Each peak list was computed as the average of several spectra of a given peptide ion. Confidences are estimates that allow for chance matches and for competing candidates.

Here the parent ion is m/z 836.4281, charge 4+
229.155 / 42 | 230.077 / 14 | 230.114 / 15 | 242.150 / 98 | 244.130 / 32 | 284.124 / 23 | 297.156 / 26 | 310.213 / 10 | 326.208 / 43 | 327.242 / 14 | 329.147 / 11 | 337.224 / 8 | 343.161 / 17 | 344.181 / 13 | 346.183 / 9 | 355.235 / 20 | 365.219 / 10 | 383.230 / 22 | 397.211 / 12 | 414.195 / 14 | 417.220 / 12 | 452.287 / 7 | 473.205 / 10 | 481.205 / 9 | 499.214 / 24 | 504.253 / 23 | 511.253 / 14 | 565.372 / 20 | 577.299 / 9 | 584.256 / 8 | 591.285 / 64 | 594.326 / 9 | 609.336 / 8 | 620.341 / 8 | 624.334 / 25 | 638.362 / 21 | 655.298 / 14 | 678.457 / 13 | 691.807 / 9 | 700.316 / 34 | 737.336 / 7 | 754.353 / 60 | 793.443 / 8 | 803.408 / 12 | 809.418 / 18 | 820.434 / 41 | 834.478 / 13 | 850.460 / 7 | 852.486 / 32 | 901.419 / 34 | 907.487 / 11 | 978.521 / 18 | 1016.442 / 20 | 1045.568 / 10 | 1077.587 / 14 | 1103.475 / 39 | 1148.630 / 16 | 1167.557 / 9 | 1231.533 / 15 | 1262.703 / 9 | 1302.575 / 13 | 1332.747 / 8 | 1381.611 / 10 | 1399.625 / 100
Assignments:
- 230.077: int ND
- 242.150: b3
- 297.156: int PAQ
- 327.242: a4
- 329.147: int NDV
- 337.224: b4-18
- 343.161: int IND
- 346.183: y3
- 355.235: b4
- 414.195: int AIND
- 417.220: y4
- 452.287: b5
- 499.214: int PAQSD
- 504.253: y5
- 565.372: b6
- 584.256: int PWWN
- 591.285: y6
- 655.298: int PWWNA
- 678.457: b7
- 691.807: y13-17^2
- 700.316: y13^2
- 754.353: y7
- 793.443: int PILPWW
- 901.419: y8
- 1016.442: y9
- 1103.475: y10
- 1231.533: y11
- 1302.575: y12
- 1332.747: b12
- 1381.611: y13-18
- 1399.625: y13
Leading candidate: GIALPILPWWNAVAINDVPAQSDFYSSANGR (prob. 99%)
Mods: none | Molecular formula: C154H228N40O44 | Matched intensity: 58% | Cleavages seen: 17 of 30 | Source protein: Uncharacterized chaperone protein YegD (yegD, P36928) | Organism: Escherichia coli

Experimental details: The sample was obtained from Escherichia coli. The technique used to fragment the peptides was HCD.